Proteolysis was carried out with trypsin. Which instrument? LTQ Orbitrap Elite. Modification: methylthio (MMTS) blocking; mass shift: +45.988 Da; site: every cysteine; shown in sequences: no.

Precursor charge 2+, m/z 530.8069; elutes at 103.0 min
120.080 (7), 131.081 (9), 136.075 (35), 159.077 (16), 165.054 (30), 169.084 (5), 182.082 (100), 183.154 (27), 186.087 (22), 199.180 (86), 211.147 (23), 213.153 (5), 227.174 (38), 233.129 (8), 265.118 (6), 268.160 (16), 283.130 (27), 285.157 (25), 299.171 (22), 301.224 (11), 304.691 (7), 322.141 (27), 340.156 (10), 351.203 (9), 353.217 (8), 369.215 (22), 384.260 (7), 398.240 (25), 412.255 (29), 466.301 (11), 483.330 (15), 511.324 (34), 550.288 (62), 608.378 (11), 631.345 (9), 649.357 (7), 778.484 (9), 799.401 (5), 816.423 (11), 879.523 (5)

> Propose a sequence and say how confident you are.
LIGQVPIGTY 99%

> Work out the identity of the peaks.
y1	182.082
y2	283.130
y3	340.156
y5	550.288
y6	649.357
b2	227.174
b4	412.255
b5	511.324
b6	608.378
b8	778.484
b9	879.523
y2-H2O	265.118
y3-H2O	322.141
y6-H2O	631.345
y8-H2O	816.423
a2	199.180
a4	384.260
a5	483.330
internal-GT-CO	131.081
internal-GT	159.077
internal-GQ	186.087
internal-GQV	285.157
internal-IGQ	299.171
internal-PIGT	369.215
internal-IGQV	398.240
imm(Y)	136.075

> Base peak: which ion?
mz=182.082; ion=y1; description=the last residue (Y), charge 1+

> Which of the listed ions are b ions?
b2, b4, b5, b6, b8 and b9.